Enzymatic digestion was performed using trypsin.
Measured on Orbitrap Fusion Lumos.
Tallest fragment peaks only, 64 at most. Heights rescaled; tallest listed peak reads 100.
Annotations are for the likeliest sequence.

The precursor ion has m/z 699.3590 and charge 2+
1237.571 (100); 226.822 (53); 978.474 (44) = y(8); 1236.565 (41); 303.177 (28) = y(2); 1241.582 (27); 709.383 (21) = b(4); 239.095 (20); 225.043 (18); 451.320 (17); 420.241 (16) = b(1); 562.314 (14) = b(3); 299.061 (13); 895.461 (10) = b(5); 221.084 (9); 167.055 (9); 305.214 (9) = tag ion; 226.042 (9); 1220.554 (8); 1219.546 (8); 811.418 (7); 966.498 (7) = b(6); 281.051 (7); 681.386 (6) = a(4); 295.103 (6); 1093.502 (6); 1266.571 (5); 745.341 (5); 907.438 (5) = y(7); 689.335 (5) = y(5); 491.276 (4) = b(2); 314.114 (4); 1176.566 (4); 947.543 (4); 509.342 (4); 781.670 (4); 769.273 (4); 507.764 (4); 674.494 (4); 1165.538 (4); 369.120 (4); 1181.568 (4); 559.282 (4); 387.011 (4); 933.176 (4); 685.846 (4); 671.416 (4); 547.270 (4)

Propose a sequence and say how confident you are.
(tmtpro)-DAAFWAEQR
P(correct): 0.99

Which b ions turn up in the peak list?
b1, b2, b3, b4, b5 and b6.

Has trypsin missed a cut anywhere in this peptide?
No, none.

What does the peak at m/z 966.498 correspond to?
That's b(6) at m/z 966.498, in other words the first 6 residues (DAAFWA), charge 1+.